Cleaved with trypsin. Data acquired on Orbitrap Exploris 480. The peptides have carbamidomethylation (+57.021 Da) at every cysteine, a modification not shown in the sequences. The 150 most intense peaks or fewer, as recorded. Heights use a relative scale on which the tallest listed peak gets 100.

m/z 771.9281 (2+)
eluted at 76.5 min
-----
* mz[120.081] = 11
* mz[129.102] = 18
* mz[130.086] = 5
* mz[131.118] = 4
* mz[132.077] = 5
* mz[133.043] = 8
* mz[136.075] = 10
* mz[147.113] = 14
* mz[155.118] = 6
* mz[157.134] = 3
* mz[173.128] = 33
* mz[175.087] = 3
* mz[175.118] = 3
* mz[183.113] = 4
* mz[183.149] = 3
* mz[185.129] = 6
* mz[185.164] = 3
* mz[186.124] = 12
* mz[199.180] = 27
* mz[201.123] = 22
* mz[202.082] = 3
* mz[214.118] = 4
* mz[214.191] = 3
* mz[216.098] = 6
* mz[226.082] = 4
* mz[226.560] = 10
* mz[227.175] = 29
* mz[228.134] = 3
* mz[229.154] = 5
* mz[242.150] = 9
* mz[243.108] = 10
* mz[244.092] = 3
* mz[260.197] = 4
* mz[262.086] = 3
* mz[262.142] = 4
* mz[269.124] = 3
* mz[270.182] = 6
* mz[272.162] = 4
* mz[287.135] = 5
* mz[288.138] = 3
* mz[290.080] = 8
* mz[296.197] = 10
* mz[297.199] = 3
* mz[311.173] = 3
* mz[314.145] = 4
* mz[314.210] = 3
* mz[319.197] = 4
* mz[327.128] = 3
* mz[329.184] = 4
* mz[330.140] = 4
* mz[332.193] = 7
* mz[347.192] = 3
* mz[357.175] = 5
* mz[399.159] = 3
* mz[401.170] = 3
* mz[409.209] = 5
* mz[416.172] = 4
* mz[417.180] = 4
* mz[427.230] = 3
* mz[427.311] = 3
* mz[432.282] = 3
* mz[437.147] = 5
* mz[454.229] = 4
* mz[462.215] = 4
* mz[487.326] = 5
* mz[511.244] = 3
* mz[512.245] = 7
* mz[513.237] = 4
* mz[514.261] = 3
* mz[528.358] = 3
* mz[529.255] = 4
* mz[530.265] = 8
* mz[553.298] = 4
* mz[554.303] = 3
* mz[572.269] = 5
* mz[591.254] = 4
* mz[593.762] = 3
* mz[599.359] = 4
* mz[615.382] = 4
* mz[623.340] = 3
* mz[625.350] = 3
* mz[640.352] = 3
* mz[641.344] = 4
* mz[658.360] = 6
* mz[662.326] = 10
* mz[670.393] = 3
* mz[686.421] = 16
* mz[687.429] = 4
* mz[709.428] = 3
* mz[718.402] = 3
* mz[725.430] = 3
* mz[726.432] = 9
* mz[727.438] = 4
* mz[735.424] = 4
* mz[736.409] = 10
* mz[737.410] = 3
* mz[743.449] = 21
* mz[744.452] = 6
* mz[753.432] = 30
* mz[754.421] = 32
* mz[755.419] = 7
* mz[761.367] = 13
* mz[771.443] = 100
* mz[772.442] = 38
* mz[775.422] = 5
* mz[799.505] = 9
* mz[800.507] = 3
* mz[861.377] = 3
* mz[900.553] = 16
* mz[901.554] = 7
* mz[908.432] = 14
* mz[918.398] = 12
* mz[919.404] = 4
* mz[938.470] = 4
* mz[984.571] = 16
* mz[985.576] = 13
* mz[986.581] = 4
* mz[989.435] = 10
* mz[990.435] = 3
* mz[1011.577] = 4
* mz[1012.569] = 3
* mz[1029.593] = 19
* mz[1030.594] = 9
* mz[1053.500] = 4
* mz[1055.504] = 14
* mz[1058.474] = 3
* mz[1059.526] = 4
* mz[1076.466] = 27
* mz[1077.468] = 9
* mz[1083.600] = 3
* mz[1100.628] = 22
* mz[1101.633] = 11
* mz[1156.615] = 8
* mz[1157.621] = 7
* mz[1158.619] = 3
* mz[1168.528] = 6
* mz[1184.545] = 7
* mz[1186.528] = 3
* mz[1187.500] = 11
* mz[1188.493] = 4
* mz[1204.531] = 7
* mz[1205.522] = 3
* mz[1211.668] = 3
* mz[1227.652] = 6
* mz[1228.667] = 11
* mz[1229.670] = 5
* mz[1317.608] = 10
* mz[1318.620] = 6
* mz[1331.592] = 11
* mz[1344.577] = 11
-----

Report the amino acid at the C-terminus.
Lysine [K].

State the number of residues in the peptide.
Number of residues: 14.

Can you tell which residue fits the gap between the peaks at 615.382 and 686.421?
The gap comes to 71.039. The residue that fits is alanine (A), residue mass 71.037.

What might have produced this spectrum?
- LSNQAETIAQNLLK	near certain

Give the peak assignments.
129.102 [y1-H2O+], 130.086 [y1-NH3+], 147.113 [y1+], 173.128 [a2+], 183.113 [b2-H2O+], 201.123 [b2+], 260.197 [y2+], 314.145 [internal-NQA], 330.140 [internal-SNQ], 427.230 [internal-IAQN], 487.326 [y4+], 514.261 [b5+], 615.382 [y5+], 686.421 [y6+], 687.429 [y6+ 13C], 799.505 [y7+], 800.507 [y7+ 13C], 900.553 [y8+], 901.554 [y8+ 13C], 1011.577 [y9-H2O+], 1029.593 [y9+], 1030.594 [y9+ 13C], 1083.600 [y10-NH3+], 1100.628 [y10+], 1101.633 [y10+ 13C], 1211.668 [y11-NH3+]
Probably co-isolated: TVCEFFGLEDAEK/2 at m/z 772.85, with 347.192 [y3+], 761.367 [y7+], 908.432 [y8+], 1055.504 [y9+], 1184.545 [y10+], 1344.577 [y11+]